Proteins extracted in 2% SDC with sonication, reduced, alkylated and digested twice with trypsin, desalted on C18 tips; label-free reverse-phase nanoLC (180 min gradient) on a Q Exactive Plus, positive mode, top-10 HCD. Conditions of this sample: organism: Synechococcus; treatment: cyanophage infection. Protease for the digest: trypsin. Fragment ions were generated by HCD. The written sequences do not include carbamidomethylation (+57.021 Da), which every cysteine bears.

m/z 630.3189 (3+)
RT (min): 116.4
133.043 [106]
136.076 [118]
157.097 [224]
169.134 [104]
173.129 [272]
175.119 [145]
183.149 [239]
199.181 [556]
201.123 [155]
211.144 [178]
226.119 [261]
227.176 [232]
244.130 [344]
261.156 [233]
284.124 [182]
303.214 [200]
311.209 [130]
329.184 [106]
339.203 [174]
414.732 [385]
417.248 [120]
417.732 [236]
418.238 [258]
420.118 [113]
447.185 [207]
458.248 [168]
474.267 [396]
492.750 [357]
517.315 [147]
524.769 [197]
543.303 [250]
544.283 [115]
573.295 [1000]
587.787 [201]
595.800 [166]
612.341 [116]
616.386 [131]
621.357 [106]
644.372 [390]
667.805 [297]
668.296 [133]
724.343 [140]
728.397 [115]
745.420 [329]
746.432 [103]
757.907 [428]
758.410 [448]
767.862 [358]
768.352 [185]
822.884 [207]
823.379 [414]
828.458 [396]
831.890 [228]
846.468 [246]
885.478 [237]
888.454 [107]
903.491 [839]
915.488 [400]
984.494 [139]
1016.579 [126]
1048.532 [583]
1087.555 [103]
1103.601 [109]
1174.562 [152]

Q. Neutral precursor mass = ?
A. M = (m/z − 1.00728) × 3 = 1887.935 Da.

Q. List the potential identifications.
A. LLQSLCSGN[+0.9840]SPDVVDRK
Confidence: 0.98
Lower-ranked matches: n/a

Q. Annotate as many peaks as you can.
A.
ion	m/z
imm C(cam)	133.043
a2	199.181
b2	227.176
y2	303.214
internal-LQS	329.184
y7 2+	414.732
y3	418.238
internal-CSGN[+0.9840]	420.118
y8 2+	458.248
y4	517.315
y11 2+	587.787
y12 2+	667.805
y13 2+	724.343
y14 2+	767.862
y15-H2O 2+	822.884
y15-NH3 2+	823.379
y7	828.458
y15 2+	831.890
y8	915.488
y11	1174.562

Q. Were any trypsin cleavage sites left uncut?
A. missed=1; after R16.

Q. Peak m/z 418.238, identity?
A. For m/z 418.238, the assignment is y3: the last 3 residues (DRK), charge 1+.

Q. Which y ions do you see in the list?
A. y2, y3, y4, y7, y8, y11, y12, y13, y14 and y15.

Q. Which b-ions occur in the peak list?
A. b2.